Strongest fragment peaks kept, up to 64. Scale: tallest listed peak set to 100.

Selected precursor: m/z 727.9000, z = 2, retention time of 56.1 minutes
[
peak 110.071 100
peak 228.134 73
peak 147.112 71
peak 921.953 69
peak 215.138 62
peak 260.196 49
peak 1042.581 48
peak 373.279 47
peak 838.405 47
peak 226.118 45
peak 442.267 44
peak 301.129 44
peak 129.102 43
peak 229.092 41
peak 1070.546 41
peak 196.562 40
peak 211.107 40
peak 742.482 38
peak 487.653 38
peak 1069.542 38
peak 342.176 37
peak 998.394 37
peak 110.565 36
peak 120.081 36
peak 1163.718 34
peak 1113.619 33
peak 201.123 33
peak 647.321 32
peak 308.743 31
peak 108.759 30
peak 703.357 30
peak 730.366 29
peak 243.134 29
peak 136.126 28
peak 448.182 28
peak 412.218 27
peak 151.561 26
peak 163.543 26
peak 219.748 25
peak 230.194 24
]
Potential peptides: {"INNANGEAQAVLLK": "firm, 99%"}
Backbone bonds with an ion: 7 of 13
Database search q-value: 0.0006
Protein: Stomatin-like protein 2, mitochondrial (STOML2, A0A671V5B4)
Protein positions: 244-257
Species: Sparus aurata
Neutral mass: 1453.785 Da
What each peak is: 129.102 y1-H2O, 147.112 y1, 211.107 b2-NH3, 228.134 b2, 260.196 y2, 342.176 b3, 373.279 y3, 742.482 y7, 1042.581 y10, 1113.619 y11

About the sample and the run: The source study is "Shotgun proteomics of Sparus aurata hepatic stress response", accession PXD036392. This one is from Sparus aurata. Conditions of this sample: material: liver; trial: overcrowding; time: 54 days. Digestion: trypsin. The mass spectrometer was Q Exactive.